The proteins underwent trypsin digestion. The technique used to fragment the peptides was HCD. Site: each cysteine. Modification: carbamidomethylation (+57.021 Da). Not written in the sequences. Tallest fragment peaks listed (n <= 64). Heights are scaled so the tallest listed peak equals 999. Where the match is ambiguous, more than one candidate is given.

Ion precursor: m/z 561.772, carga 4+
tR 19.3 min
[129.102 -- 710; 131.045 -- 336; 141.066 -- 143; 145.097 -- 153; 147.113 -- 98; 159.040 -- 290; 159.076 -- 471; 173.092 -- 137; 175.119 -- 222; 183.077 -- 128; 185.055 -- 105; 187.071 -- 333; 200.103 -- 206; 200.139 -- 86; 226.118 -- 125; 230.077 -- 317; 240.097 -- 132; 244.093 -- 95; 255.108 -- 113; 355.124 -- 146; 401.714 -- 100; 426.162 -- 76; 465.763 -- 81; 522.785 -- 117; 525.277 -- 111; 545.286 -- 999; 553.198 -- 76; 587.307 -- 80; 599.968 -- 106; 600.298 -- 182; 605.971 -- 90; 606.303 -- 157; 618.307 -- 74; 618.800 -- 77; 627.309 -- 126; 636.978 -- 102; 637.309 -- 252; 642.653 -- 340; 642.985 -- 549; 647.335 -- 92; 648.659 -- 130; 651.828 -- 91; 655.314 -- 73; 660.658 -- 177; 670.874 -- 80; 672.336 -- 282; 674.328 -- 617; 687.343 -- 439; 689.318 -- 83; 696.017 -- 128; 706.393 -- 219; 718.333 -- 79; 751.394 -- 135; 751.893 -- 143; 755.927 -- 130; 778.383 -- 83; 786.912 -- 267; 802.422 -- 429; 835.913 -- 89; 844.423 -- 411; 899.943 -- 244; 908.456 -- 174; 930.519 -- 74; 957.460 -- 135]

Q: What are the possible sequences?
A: {"(carb)-DAAQQDAKAEENKKEPLCR": 0.99}

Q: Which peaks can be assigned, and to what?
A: 131.045 a1, 159.040 b1, 159.076 int(DA-CO), 175.119 y1, 187.071 int(DA), 200.103 int(AQ), 200.139 int(AK), 230.077 b2, 244.093 int(QD), 401.714 y6²⁺, 465.763 y7²⁺, 522.785 y8²⁺, 545.286 y4, 587.307 y9²⁺, 605.971 y15³⁺, 606.303 y15³⁺+i, 637.309 b17³⁺, 648.659 y16³⁺, 651.828 y10²⁺, 672.336 y17³⁺, 674.328 y5, 687.343 y11²⁺, 696.017 y18³⁺, 751.394 y12²⁺, 751.893 y12²⁺+i, 786.912 y13²⁺, 802.422 y6, 835.913 y14-NH3²⁺, 844.423 y14²⁺, 899.943 y15-NH3²⁺, 908.456 y15²⁺, 930.519 y7

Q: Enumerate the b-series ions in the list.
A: b1, b2 and b17.

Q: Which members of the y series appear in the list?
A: y1, y4, y5, y6, y7, y8, y9, y10, y11, y12, y13, y14, y15, y16, y17 and y18.

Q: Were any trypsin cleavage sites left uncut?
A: Missed cleavages: 3; C-terminal to K8, K13 and K14.

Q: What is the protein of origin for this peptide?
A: Ubiquitin domain-containing protein UBFD1 (UBFD1, O14562), residues 168 to 186.